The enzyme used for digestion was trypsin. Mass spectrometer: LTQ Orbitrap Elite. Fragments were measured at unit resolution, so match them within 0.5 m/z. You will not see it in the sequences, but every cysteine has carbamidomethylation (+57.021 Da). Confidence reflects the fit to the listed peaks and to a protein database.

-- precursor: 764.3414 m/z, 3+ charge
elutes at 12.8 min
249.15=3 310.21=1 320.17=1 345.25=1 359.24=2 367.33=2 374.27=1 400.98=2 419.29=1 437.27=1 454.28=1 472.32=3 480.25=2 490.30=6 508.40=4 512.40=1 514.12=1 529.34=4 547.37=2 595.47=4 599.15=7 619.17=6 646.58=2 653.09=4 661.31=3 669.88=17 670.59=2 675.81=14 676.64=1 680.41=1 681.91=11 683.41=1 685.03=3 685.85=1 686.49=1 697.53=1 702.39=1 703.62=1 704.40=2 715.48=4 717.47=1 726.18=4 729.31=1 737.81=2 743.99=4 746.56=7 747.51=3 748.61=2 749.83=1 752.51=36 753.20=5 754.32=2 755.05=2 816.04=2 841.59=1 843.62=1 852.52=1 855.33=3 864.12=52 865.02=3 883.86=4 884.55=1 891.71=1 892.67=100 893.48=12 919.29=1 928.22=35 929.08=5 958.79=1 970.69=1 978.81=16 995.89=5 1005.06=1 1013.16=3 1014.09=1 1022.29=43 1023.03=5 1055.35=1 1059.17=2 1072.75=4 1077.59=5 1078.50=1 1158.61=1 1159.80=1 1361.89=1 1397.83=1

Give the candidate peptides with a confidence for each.
FTSTAGPTCGDGGETYKSEPTK 0.99

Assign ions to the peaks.
b2 249.15 | b5-H2O 490.30 | b5 508.40 | y17^3 595.47 | y18^3 619.17 | b14^2 669.88 | y13-H2O^2 or y20-H2O^3 675.81 | y20^3 681.91 | y13^2 685.03 | y21^3 715.48 | y16^2 864.12 | y17^2 892.67 | y18^2 928.22 | y19^2 978.81 | y20^2 or b20^2 1022.29

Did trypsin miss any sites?
Missed after K17; count 1.

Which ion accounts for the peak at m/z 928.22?
Ion: y18^2. m/z: 928.22. Corresponds to the last 18 residues (AGPTCGDGGETYKSEPTK), charge 2+.

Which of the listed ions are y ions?
y13, y16, y17, y18, y19, y20 and y21.